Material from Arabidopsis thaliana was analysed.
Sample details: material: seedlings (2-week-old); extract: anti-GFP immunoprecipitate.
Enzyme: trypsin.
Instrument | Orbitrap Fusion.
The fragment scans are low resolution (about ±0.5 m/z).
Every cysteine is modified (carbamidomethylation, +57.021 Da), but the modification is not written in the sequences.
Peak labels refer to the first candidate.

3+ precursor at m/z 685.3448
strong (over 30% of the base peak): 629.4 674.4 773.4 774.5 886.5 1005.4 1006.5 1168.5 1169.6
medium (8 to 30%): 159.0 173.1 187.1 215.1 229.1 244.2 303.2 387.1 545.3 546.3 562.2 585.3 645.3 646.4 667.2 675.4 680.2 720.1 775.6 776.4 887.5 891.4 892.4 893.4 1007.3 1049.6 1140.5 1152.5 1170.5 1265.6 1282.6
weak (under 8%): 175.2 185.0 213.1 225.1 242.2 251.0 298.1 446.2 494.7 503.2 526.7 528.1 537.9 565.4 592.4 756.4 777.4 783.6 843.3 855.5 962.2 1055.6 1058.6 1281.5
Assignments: 244.2 a2; 303.2 y2; 446.2 b7²⁺; 503.2 b8²⁺; 545.3 y4; 629.4 b5; 674.4 y5; 675.4 y5+i; 756.4 y6-NH3; 773.4 y6; 774.5 y6+i; 776.4 b6; 777.4 b6+i; 886.5 y7; 887.5 y7+i; 891.4 b7; 892.4 b7+i; 1005.4 b8; 1006.5 b8+i; 1049.6 y8; 1168.5 b9; 1169.6 b9+i; 1281.5 b10
Putative peptide: DREDLFDNYIVELERK, probability 99%
Modified residues: none
Chemical formula: C90H140N24O31
Monoisotopic mass: 2053.0116 Da
Mass error: +0.5 ppm
Intensity explained: 63%
Cleavages seen: 9 of 15
Neutral mass: 2053.013 Da